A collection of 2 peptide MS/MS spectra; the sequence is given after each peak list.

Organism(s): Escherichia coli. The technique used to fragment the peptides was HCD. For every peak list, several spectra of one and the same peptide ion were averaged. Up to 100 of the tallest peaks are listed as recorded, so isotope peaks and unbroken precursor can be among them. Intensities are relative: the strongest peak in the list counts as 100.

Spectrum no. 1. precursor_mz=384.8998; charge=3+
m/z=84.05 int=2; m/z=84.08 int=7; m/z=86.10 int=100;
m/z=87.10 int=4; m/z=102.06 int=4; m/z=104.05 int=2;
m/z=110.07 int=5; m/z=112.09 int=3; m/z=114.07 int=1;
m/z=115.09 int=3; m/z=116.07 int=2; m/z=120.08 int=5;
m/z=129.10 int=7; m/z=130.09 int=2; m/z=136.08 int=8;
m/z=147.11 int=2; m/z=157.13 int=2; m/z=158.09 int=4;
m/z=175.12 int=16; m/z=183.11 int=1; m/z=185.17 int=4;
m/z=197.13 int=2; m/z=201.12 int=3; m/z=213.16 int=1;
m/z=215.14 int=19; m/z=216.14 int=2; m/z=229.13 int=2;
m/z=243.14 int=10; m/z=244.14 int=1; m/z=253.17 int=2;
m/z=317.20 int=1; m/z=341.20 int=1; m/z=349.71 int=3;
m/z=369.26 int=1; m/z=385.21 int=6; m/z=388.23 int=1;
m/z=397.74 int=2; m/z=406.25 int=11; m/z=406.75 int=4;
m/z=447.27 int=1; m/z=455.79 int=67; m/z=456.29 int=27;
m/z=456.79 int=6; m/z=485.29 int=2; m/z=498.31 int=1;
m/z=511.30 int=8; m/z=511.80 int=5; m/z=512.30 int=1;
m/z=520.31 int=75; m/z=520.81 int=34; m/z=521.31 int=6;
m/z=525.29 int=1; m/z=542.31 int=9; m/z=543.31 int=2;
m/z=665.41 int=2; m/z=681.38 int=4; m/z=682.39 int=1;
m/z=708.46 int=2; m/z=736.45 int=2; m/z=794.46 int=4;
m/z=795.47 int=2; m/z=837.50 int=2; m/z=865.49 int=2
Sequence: IEVLRGPAAAR (99%)
PTMs: none | Monoisotopic mass: 1151.6775 Da | Cleavages seen: 9 of 10 | From protein: Ferrienterobactin receptor (fepA, P05825) | Residues the ladder does not order: none
Identified fragments:
84.05 → immonium E-18
86.10 → immonium L/I
87.10 → immonium L/I iso1
102.06 → immonium E
112.09 → immonium R-17
158.09 → y1-17
175.12 → y1
185.17 → int. VL-28
213.16 → int. VL
215.14 → a2
216.14 → a2 iso1
229.13 → y2-17
243.14 → b2
244.14 → b2 iso1
317.20 → y3
341.20 → y7-17^2+
349.71 → y7^2+
369.26 → int. VLR
388.23 → y4
397.74 → y8-17^2+
406.25 → y8^2+
406.75 → y8^2+ iso1
447.27 → y9-17^2+
455.79 → y9^2+
456.29 → y9^2+ iso1
456.79 → y9^2+ iso2
485.29 → y5
498.31 → int. EVLR
511.30 → y10-18^2+
511.80 → y10-18^2+ iso1
512.30 → y10-18^2+ iso2
520.31 → y10^2+
520.81 → y10^2+ iso1
521.31 → y10^2+ iso2
542.31 → y6
543.31 → y6 iso1
681.38 → y7-17
682.39 → y7-17 iso1
794.46 → y8-17
795.47 → y8-17 iso1

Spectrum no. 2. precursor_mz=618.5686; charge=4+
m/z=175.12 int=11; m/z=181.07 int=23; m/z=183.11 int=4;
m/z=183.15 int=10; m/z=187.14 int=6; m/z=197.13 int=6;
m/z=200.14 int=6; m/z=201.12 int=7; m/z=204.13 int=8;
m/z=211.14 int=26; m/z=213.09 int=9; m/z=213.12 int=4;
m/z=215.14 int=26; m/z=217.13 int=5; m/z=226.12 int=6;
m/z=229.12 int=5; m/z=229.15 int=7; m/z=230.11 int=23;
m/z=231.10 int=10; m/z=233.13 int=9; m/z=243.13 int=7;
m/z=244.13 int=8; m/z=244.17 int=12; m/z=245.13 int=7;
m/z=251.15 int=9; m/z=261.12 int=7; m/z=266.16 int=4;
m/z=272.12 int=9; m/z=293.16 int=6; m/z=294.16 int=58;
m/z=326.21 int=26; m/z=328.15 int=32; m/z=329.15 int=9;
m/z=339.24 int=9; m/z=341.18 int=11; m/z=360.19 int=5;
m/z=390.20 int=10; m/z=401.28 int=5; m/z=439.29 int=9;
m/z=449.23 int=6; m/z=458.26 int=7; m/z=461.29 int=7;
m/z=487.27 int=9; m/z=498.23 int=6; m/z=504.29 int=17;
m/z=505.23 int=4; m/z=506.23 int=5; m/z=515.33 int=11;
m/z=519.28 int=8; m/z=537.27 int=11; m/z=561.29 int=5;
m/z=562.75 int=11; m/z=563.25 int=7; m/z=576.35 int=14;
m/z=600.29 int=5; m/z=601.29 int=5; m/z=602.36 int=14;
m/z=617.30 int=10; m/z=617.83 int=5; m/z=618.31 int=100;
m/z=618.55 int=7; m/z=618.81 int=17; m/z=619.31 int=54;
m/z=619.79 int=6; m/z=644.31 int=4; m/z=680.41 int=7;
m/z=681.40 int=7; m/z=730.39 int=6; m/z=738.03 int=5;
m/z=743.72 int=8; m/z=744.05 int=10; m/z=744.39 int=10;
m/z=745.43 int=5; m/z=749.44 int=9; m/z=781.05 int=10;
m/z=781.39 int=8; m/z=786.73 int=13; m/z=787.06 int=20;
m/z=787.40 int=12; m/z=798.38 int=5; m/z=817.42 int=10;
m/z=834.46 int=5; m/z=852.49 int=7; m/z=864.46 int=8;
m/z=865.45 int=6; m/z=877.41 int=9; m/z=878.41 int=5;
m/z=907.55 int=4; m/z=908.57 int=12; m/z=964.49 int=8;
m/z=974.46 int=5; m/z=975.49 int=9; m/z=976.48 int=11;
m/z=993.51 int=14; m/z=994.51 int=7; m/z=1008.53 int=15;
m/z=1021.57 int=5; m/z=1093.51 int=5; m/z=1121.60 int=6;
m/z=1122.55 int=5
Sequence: IEQLREESHDIKEDFSNLIR (99%)
PTMs: none | Monoisotopic mass: 2470.2452 Da | Cleavages seen: 11 of 19 | From protein: Chromosomal replication initiator protein DnaA (dnaA, P03004) | Residues the ladder does not order: Q3-H9, D10-I11
Identified fragments:
175.12 → y1
215.14 → a2
243.13 → b2
401.28 → y3
515.33 → y4
561.29 → y9^2+
602.36 → y5
743.72 → y18^3+
744.05 → y18^3+ iso1
744.39 → y18^3+ iso2
749.44 → y6
786.73 → y19^3+
787.06 → y19^3+ iso1
787.40 → y19^3+ iso2
864.46 → y7
865.45 → y7 iso1
975.49 → y8-18
976.48 → y8-17
993.51 → y8
994.51 → y8 iso1
1121.60 → y9
1122.55 → b9